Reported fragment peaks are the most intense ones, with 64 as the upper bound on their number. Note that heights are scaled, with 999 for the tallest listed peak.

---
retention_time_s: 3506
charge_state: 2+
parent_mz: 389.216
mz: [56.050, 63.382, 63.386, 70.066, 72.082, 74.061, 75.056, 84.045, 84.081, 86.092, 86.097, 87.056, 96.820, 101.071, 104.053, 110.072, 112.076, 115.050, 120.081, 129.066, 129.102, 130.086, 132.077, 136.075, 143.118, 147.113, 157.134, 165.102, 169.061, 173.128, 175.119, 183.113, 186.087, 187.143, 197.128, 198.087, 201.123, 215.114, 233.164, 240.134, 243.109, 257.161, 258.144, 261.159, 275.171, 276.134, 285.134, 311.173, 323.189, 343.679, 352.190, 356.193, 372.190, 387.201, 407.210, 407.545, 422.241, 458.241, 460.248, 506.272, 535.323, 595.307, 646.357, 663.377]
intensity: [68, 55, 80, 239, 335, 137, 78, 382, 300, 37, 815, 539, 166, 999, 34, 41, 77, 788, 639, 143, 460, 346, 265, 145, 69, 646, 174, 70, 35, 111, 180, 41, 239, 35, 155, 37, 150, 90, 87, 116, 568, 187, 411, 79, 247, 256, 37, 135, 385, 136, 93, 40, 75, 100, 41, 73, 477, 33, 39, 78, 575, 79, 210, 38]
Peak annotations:
ion	m/z
y1	147.113
y2	275.171
y3	422.241
y4	535.323
y5	663.377
b2	115.050
b3	243.109
b4	356.193
y1-H2O	129.102
y1-NH3	130.086
y2-H2O	257.161
y2-NH3	258.144
y5-NH3	646.357
y6-NH3^2+	352.190
a2	87.056
a3	215.114
internal-GQ	186.087
internal-LF-CO	233.164
internal-LF	261.159
internal-FQ	276.134
immonium Q-NH3	84.045
immonium K-NH3	84.081
immonium L/I	86.097
immonium Q	101.071
immonium F	120.081
Candidate: GGQLFQK, confident
PTMs: none | Backbone bonds with an ion: 5 of 6 | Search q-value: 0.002 | Termini: one end was not made by the enzyme

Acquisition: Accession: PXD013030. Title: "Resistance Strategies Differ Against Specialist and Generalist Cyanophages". Digest: trypsin. For these measurements the instrument was Q Exactive and fragmentation was done by HCD.